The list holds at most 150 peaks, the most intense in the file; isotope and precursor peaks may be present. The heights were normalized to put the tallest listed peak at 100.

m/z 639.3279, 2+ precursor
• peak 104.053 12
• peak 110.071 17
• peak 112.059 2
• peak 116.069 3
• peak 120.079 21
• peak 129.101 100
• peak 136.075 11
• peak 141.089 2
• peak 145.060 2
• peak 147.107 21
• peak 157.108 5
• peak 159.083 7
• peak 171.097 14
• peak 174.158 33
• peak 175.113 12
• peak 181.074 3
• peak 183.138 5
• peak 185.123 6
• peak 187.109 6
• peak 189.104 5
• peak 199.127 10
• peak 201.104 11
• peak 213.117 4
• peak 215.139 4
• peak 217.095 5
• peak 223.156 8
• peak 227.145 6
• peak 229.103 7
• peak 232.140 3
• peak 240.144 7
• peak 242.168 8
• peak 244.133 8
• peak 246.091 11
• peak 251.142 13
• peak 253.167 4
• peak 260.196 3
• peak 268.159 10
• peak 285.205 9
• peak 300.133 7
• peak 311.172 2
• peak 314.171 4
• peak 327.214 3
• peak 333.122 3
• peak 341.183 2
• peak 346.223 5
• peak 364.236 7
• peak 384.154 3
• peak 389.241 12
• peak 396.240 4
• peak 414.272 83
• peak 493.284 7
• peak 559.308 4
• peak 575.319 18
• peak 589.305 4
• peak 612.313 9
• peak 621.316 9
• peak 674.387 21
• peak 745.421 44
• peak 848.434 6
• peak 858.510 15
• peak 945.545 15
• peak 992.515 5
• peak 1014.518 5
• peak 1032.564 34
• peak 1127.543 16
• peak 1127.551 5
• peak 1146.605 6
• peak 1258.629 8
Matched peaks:
575.319 y5
674.387 y6
745.421 y7
858.510 y8
945.545 y9
1032.564 y10
1146.605 y11
246.091 b2
333.122 b3
157.108 y1-H2O
104.053 M immonium
Top hit: MNSSLAVTAVER (prob. 99%)
Mods: none
Error: -2.6 ppm
Matched intensity: 24%
Observed mass: 1276.641 Da
Stretches of unproven order: T8-R12

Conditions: For digestion, trypsin was used.